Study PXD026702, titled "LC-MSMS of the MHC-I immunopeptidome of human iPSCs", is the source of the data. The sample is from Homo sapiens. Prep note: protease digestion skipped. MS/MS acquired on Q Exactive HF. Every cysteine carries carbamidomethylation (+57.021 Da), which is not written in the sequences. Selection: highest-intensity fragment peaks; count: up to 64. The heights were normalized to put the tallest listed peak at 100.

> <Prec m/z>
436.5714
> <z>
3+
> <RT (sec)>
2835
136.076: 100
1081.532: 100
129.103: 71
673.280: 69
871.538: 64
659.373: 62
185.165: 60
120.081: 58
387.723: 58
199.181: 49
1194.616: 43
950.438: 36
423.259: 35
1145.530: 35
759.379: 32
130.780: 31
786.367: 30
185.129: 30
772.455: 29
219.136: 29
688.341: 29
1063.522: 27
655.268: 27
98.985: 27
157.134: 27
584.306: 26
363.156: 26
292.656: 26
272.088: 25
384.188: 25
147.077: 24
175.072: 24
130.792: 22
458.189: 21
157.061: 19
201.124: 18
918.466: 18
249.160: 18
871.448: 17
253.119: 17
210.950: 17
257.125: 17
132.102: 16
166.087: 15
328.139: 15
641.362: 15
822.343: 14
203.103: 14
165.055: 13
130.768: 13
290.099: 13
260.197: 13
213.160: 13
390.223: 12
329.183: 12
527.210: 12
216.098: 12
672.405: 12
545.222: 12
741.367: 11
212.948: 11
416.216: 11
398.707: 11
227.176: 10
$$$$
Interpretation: ILYDKDHYKL
Certainty: 99%
Alternative assignments: -
PTMs: none
Chemical formula: C62H94N14O17
Precursor error: +0.2 ppm
Bonds covered: 6 of 9
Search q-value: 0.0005
Protein match: GTP-binding protein 4 (GTPBP4, Q9BZE4)
Protein's organism: Homo sapiens
Fragment assignments:
* 136.076 = Imm-Y
* 1081.532 = y8
* 199.181 = a2
* 1194.616 = y9
* 423.259 = y3
* 1063.522 = y8-H2O
* 918.466 = y7
* 132.102 = y1
* 260.197 = y2
* 227.176 = b2